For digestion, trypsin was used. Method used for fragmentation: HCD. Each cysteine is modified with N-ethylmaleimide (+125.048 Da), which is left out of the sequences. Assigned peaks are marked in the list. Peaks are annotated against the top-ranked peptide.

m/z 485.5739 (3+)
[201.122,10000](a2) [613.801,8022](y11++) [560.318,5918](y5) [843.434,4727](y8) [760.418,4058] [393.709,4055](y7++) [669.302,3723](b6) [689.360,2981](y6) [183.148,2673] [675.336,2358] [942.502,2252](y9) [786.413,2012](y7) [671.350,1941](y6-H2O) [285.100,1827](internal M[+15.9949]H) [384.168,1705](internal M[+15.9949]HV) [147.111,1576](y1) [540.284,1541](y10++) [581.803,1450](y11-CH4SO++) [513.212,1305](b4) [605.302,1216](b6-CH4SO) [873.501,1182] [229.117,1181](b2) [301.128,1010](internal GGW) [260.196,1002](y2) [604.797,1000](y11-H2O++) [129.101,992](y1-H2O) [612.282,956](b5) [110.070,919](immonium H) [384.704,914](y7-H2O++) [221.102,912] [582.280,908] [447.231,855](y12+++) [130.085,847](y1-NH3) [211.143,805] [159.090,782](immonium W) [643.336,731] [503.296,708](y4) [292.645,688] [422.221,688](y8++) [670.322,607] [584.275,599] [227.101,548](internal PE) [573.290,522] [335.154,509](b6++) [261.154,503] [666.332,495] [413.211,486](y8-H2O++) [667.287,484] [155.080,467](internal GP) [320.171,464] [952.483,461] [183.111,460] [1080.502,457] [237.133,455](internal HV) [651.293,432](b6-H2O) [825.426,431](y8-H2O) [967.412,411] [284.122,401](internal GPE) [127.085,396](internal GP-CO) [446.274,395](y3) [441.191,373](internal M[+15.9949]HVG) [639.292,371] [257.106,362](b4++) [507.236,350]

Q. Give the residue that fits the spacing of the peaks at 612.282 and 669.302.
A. The match is glycine (G): gap 57.020, residue mass 57.021.

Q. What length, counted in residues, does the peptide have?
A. The peptide is 13 residues long.

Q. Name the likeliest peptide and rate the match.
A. DLM[+15.9949]HVGPEGGWIK
ID confidence: confident, 99%